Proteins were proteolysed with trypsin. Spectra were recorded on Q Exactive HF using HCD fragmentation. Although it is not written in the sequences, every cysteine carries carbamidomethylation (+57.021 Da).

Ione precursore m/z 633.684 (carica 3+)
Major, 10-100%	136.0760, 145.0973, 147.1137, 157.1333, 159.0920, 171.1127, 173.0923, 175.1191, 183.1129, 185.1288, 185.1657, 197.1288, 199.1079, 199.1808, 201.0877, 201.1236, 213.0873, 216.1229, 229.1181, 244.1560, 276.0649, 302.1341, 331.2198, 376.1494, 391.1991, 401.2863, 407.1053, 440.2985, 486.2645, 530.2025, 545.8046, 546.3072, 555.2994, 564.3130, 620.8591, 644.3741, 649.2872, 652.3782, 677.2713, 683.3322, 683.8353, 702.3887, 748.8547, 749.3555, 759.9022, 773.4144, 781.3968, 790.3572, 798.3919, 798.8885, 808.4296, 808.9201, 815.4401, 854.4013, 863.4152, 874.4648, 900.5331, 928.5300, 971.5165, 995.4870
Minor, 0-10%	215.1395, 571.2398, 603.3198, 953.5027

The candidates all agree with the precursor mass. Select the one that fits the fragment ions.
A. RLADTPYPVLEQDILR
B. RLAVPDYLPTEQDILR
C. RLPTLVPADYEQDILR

B, i.e. RLAVPDYLPTEQDILR.

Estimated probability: 99%
Fragment matches:
ion	m/z
y1 +R	175.1191
y3 +IL	401.2863
y5 +QD	644.3741
y6 +E	773.4144
y7 +T	874.4648
y8 +P	971.5165
y8^2+	486.2645
b4	440.2985
b6 +PD	652.3782
b7 +Y	815.4401
b8 +L	928.5300
y8-18	953.5027
b10-17^2+	555.2994
a8	900.5331
internal PDY	376.1494
internal PTEQD	571.2398
immonium Y	136.0760